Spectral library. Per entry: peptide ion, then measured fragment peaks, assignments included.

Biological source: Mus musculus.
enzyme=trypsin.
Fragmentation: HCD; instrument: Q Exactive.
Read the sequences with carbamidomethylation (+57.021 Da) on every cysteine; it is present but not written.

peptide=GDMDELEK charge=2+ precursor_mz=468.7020
70.066 31
72.081 44
74.061 17
84.045 21 imm(E-H2O)
84.081 32 imm(K-NH3)
86.097 100 imm(L/I)
88.040 6 imm(D)
91.784 8
98.060 5
101.071 23
102.055 20 imm(E)
104.053 63 imm(M)
105.066 6
110.071 26
112.087 6
120.081 15
127.050 48
129.102 43 y1-H2O
130.086 31 y1-NH3
136.076 18
143.118 20
145.061 12 a2
147.113 60 y1
156.077 7
159.113 26
169.134 5
171.076 11
171.113 7
173.056 25 b2
173.128 44
175.072 7
175.119 19
201.123 26
203.065 11
210.086 6
215.140 6
219.080 11
229.117 8
240.135 6
244.165 11
245.076 6
247.074 6
258.145 14 y2-H2O
260.197 6
272.171 11
274.186 22
276.155 12 y2
285.133 6
286.086 6 b3-H2O
322.188 13
376.117 8 internal MDE
382.677 6 y6++
389.236 7 y3
437.207 5
489.210 5
518.274 8 y4
623.308 12
632.142 6
633.306 26 y5
663.325 5
734.357 5
748.442 11
764.353 25 y6
900.859 5
Match probability: 0.99

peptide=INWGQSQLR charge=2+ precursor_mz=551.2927
84.045 6 imm(Q-NH3)
84.081 16
86.097 100 imm(L/I)
88.040 5
91.779 4
91.785 3
101.071 5 imm(Q)
102.055 7
104.053 4
110.072 7
120.081 30
127.087 4
129.102 11
130.065 5
130.086 5
132.080 3
136.076 11
141.102 4
143.118 6
147.112 10
157.134 10
159.078 3
159.091 25 imm(W)
170.060 3
173.092 3
173.128 10
175.089 4
175.119 19 y1
180.102 3
183.113 12
185.128 6
187.145 3
191.118 4
199.071 3
200.139 6 a2
201.124 8
211.108 9 b2-NH3
215.140 4
228.134 21 b2
244.166 5
260.197 3
272.172 5
273.134 6
288.203 4 y2
401.212 4
416.260 5 y3
429.217 5 y7-NH3++
432.236 3
442.304 4
503.292 7 y4
542.780 3 prec-NH3++
561.276 4
627.519 6
631.351 7 y5
641.575 3
688.373 35 y6
785.417 3
793.400 3
857.425 3 y7-NH3
874.451 29 y7
884.437 3
971.466 3 y8-NH3
988.489 6 y8
989.480 3
Match probability: 0.99

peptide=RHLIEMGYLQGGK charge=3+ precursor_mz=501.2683
104.053 14 imm(M)
110.072 9 imm(H)
120.081 26
129.102 20 y1-H2O
130.086 11 y1-NH3
131.118 5
136.075 39 imm(Y)
143.118 27
147.113 17 y1
167.081 4
171.113 9
172.072 5
173.128 8
175.118 11
183.112 6
185.129 4
185.164 5
187.108 100 y2-NH3
193.097 6
199.180 7
201.087 7
201.124 10
204.131 9 y2
226.119 4
229.118 5
242.149 6 internal LQ
244.165 6
246.674 30
249.160 6
254.149 7
260.671 8 b4++
261.155 19 y3
294.166 21 b2
296.197 7
300.159 4
300.188 11
325.193 15 b5++
371.203 9 y4-H2O
372.186 13 y4-NH3
379.256 7 a3
389.208 12 y4
407.251 41 b3
419.224 8 b7++
462.266 5
470.262 15
470.518 5
489.224 4
491.296 5
492.339 6 a4
493.234 9
520.334 11 b4
621.382 7 a5
630.343 9
631.359 5 b5-H2O
649.374 26 b5
665.356 6 y6
702.364 5
722.384 35 y7
761.397 9
837.430 8 b7
853.422 12 y8
965.470 5
982.455 8 y9
990.484 4
Match probability: 0.99

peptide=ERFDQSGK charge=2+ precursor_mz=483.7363
70.066 10
84.045 20 imm(E-H2O)
84.081 63 imm(K-NH3)
86.097 5
91.779 6
91.784 6
98.060 16
101.071 8 imm(Q)
101.108 7 imm(K)
102.055 14 a1
110.072 10
120.081 9 imm(F)
127.050 11
129.066 5
129.102 100 y1-H2O
130.086 28 y1-NH3
144.077 6
145.061 4
147.113 49 y1
155.081 6
175.119 6
178.064 8
186.123 15 y2-H2O
187.108 5 y2-NH3
190.053 15
196.108 7
204.135 40 y2
208.108 5
209.092 27
238.119 12
241.130 22
244.165 11
251.114 5
254.150 9
255.146 8
269.125 7 b2-NH3
273.155 5 y3-H2O
283.140 10
291.166 17 y3
300.165 5
401.215 7 y4-H2O
402.196 9 y4-NH3
411.221 4
418.213 5
419.218 29 y4
466.220 6
474.736 25 prec-H2O++
475.237 28 prec-H2O++ isotope
475.688 5
515.259 5
530.234 7 b4-H2O
548.245 31 b4
647.323 8
664.364 20
665.370 41
676.301 15 b5
681.317 4 y6
735.348 6
763.336 9 b6
777.325 8
820.356 13 b7
838.375 7
921.532 4
987.300 4
Match probability: 0.99

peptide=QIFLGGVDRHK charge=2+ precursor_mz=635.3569
91.781 5
101.071 9 a1
110.071 11 imm(H)
120.081 57 imm(F)
129.066 14
129.102 17 y1-H2O
130.086 12 y1-NH3
136.076 5
147.112 17 y1
157.097 6 internal GV
196.144 28
197.129 32
214.155 97 a2
224.139 20 b2-H2O
225.123 9 b2-NH3
233.165 13 internal IF-CO
242.149 54 b2
260.197 6
261.160 9 internal IF
263.139 6
266.161 5 y2-H2O
272.172 4
284.172 8 y2
312.179 4
361.219 4 a3
371.206 17 b3-H2O
372.190 20 b3-NH3
375.706 4 y7-H2O++
376.225 5
384.710 9 y7++
389.218 29 b3
440.272 21 y3
441.245 12
511.744 9
514.784 18 y9++
543.264 4
555.299 9 y4
562.305 7 b10++
562.804 11
570.282 5
570.786 8
571.321 8 y10++
598.331 4 b6-H2O
617.345 7
617.839 20
625.825 6
626.352 52 prec-H2O++
626.847 100 prec-NH3++
632.067 4
640.313 10
654.367 5 y5
711.390 13 y6
750.398 7 y7-H2O
751.390 9 y7-NH3
767.429 15
768.411 97 y7
881.495 41 y8
883.468 4
900.461 10
1010.548 6 y9-H2O
1028.562 69 y9
1106.563 5 b10-NH3
1141.608 4
1142.608 5
Match probability: 0.99

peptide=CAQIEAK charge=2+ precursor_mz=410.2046
70.066 29
72.081 27
84.045 15 imm(E-H2O)
84.081 73 imm(K-NH3)
86.097 26 imm(L/I)
89.071 10
90.001 6
91.779 7
91.784 13
95.796 5
101.071 49 imm(Q)
101.107 7 imm(K)
102.001 9
102.055 19 imm(E)
110.071 11
113.071 11
116.017 10
120.081 7
127.087 14
129.066 12
129.102 88 y1-H2O
130.086 44 y1-NH3
133.043 81 a1
141.065 32
144.011 9
147.113 87 y1
157.134 7
159.058 8
175.119 31
187.053 43
197.129 23
200.102 18 internal AQ
200.140 11 y2-H2O
204.080 100 a2
215.049 22
215.139 36 internal IE-CO
218.150 89 y2
225.123 14 internal IE-H2O
232.075 39 b2
240.099 6
242.149 7 internal QI
243.133 8 internal IE
285.665 9 y5-H2O++
313.185 7 internal AQI
329.182 15 y3-H2O
342.124 11 b3-H2O
343.106 8 b3-NH3
347.191 19 y3
360.131 27 b3
360.691 11
371.192 11 internal QIE
377.212 33
401.201 37 prec-H2O++
460.276 25 y4
489.260 8
505.273 26
562.316 11
570.322 9 y5-H2O
571.309 26 y5-NH3
576.307 25
588.333 36 y5
659.372 14 y6
660.373 14
776.548 7
Match probability: 0.99